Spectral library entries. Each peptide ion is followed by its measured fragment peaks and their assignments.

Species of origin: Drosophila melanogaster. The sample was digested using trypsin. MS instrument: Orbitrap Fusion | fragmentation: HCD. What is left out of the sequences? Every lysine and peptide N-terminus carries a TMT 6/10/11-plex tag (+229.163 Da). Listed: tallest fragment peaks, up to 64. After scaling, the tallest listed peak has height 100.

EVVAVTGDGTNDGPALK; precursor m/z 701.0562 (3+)
141.102 4 PA-CO internal
155.082 4 GP internal
159.077 4 TG internal
169.097 6 PA internal
173.056 3 GD internal
175.119 5
216.098 2 TN internal
226.119 5 GPA internal
228.098 3
230.077 6 ND internal
230.170 31 whole tag
256.093 3 TGD-H2O internal
274.104 5 TGD internal
285.120 3
295.104 3
301.244 9
313.115 4 TND-H2O internal
329.229 8 y(4)²⁺
329.239 13
331.125 5 TND internal
331.218 3 a(1)
359.213 19 b(1)
370.136 3
376.276 74 y(1)
388.147 2 DGTN internal
396.152 2
400.312 6
405.750 3
414.756 3
428.307 15
430.287 7 a(2)
458.282 32 b(2)
489.361 53 y(2)
529.356 5 a(3)
541.392 18
557.351 52 b(3)
560.398 27 y(3)
600.393 4 a(4)
627.384 3
628.388 97 b(4)
633.892 11
657.451 42 y(4)
668.910 4
669.410 100
693.898 4
714.473 38 y(5)
727.457 53 b(5)
769.397 2
784.479 3
797.429 14
810.495 4 b(6)-H2O
828.505 15 b(6)
861.427 2
867.516 3 b(7)-H2O
885.527 5 b(7)
910.514 6
943.544 4 y(7)
1000.554 8 b(8)
1009.582 10
1057.576 3 b(9)
1108.651 3
1179.688 4
1180.688 6
1182.696 7
Estimated confidence: secure

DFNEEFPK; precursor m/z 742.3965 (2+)
120.081 3 immonium F
173.150 2
175.156 2
176.160 4
186.153 3
188.160 5
229.167 2
230.170 59 whole tag
244.093 3 NE internal
247.197 3
248.181 3
262.119 2 FN internal
273.212 10
315.203 4
316.199 4
318.213 2
319.209 2
344.213 2
345.197 45 b(1)
373.136 3 NEE internal
376.276 21 y(1)
391.161 2 FNE internal
464.271 13 a(2)
472.326 2
473.257 3
473.329 100 y(2)
490.319 3
492.266 13 b(2)
509.292 4
520.204 2 FNEE internal
578.314 6 a(3)
602.387 2 y(3)-H2O
606.309 20 b(3)
607.293 2
620.398 24 y(3)
686.368 3
707.357 17 a(4)
731.430 4 y(4)-H2O
733.391 5 p-H2O²⁺
733.885 10 p-NH3²⁺
735.352 31 b(4)
749.440 11 y(4)
815.411 5
836.400 19 a(5)
846.384 2 b(5)-H2O
847.367 3 b(5)-NH3
860.473 3 y(5)-H2O
863.392 2
864.395 66 b(5)
878.483 6 y(5)
928.495 2
983.469 17 a(6)
992.527 6 y(6)
994.437 2 b(6)-NH3
999.532 2
1011.463 32 b(6)
1126.528 2
1139.595 7 y(7)
1254.622 4
1308.642 3
1309.637 3
1325.660 7
1326.659 16
1328.666 12
Estimated confidence: secure

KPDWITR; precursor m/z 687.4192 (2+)
157.097 8
167.082 8
171.077 6
175.119 31 y(1)
176.160 4
185.092 7
198.088 3
230.170 46 whole tag
254.114 10
259.140 8 y(2)-NH3
272.176 5
276.167 6 y(2)
287.692 18
326.171 8
331.218 6
336.218 40
376.276 16
393.216 5
399.167 7 PDW internal
400.258 43
416.157 4
429.303 3
432.266 5
432.312 4
460.261 41
477.324 16
493.298 13 b(4)²⁺
535.843 8
549.840 10 b(5)²⁺
557.315 10 y(4)-H2O
559.434 14 a(1)
574.377 59
575.331 100 y(4)
587.429 39 b(1)
600.366 4 b(6)²⁺
609.370 4
642.404 4
657.404 10
665.407 4
670.399 15
671.431 61
678.415 6 p-H2O²⁺
678.908 23 p-NH3²⁺
758.463 9
785.426 53
787.411 24 y(6)
799.510 51 b(3)
845.495 6
856.463 9
913.486 15
942.548 14
972.522 4
982.507 11
985.590 5 b(4)
1000.518 8
1083.555 5
1101.566 4
1144.671 4
1198.682 5
1199.677 5
1201.690 6
1215.708 16
1216.707 30
1218.715 30
Estimated confidence: probable